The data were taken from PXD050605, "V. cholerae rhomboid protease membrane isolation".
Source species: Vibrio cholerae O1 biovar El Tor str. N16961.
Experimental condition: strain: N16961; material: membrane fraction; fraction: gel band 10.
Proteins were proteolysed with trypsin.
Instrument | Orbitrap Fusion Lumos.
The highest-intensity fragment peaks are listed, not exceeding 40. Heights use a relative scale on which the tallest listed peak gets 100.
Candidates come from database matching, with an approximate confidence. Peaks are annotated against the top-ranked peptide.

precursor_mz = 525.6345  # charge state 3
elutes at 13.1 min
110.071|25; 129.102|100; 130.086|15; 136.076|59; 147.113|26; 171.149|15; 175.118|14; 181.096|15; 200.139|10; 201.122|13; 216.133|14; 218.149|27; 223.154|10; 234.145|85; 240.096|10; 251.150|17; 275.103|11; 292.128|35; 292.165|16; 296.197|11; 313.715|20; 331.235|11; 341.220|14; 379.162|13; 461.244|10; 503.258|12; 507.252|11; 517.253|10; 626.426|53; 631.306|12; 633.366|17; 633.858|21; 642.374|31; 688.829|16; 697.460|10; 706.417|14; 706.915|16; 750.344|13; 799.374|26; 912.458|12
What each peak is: y1 +K 147.113 | y2 +A 218.149 | y3 +I 331.235 | y6 +PVV 626.426 | y6++ 313.715 | y7 +A 697.460 | y12++ 642.374 | y13++ +K 706.417 | b2 +YK 292.165 | b6 750.344 | y1-H2O 129.102 | y1-NH3 130.086 | y2-H2O 200.139 | y2-NH3 201.122 | y12-H2O++ 633.366 | y12-NH3++ 633.858 | internal-PVV 296.197 | immonium Y 136.076 | y13++ iso1 706.915
Likeliest peptide: YKQNTDKAPVVIAK
Posterior probability: 99%
PTMs: none
Formula: C71H119N19O21
Species: Vibrio cholerae
Observed mass: 1573.882 Da
Order not fixed by the main ion series: Q3-D6, P9-V11